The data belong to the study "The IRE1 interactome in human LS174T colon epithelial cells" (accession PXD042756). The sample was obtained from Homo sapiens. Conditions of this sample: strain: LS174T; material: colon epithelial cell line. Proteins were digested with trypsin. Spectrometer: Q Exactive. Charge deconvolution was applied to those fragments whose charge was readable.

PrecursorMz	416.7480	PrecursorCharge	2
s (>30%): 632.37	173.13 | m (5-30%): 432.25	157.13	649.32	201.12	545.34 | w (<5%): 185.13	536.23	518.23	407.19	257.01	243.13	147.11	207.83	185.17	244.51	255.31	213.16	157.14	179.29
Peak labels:
147.11  y1 +K
432.25  y3 +RE
545.34  y4 +L
632.37  y5 +S
201.12  b2 +LS
173.13  a2
Interpretation: LSSLREK
Assignment confidence: 75%
Could also be: SISISVAR (confidence 10%); something else (confidence 15%)